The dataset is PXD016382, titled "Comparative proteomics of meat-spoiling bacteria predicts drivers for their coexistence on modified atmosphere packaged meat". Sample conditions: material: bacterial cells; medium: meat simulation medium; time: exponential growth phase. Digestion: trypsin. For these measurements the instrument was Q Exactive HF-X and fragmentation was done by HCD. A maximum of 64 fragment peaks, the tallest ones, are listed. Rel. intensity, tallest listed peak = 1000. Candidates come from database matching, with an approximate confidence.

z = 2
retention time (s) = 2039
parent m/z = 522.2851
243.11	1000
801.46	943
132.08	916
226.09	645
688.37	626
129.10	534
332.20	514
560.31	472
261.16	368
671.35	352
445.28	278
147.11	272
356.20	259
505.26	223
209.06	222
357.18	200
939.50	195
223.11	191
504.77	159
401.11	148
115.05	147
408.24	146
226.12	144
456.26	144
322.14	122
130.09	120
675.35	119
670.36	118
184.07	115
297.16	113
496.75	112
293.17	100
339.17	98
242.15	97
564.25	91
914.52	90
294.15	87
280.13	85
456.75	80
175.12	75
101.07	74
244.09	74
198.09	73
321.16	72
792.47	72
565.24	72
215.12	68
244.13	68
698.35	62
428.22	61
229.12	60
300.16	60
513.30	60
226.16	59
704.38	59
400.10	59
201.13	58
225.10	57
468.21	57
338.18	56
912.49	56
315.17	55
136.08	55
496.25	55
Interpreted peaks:
  147.11 y1 +K
  261.16 y2 +N
  332.20 y3 +A
  445.28 y4 +I
  560.31 y5 +D
  688.37 y6 +Q
  801.46 y7 +L
  243.11 b2 +NQ
  356.20 b3 +L
  129.10 y1-H2O
  130.09 y1-NH3
  244.13 y2-NH3
  315.17 y3-NH3
  670.36 y6-H2O
  671.35 y6-NH3
  912.49 y8-NH3
  456.26 y8-H2O++
  456.75 y8-NH3++
  225.10 b2-H2O
  226.09 b2-NH3
  338.18 b3-H2O
  339.17 b3-NH3
  215.12 a2
  201.13 internal DI-CO
  229.12 internal DI
  242.15 internal QL
  300.16 internal DIA
  357.18 internal LQD
  428.22 internal QDIA
  101.07 Imm-Q
Peptide: NQLQDIANK, almost certain, 99%
Molecular formula: C43H74N14O16
Mass error: +14.3 ppm
Explained intensity: 64%
Taxon: Carnobacterium maltaromaticum
Stretches of unproven order: N1-Q2